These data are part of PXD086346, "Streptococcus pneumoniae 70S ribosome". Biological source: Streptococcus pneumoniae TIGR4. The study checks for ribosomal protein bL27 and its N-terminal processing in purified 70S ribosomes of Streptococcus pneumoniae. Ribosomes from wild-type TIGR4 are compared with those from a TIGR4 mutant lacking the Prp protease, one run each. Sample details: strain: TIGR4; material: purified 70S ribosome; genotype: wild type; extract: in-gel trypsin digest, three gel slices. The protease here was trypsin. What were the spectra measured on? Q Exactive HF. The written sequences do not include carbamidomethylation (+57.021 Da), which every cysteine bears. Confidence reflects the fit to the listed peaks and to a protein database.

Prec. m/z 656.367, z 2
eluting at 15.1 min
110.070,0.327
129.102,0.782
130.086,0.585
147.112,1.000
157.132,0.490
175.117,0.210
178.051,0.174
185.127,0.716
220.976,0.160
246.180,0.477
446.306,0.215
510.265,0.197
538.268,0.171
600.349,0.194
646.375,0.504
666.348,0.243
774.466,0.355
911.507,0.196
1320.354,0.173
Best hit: LATDHKAEVTVK
Estimated confidence: 0.99
Calculated mass: 1310.7194 Da | Cleavages seen: 5 of 11 | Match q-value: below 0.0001 | Observed mass: 1310.719 Da
Fragment annotation: 110.070: H immonium, 129.102: y1-18, 130.086: y1-17, 147.112: y1, 157.132: a2, 185.127: b2, 246.180: y2, 646.375: y6, 666.348: b6, 774.466: y7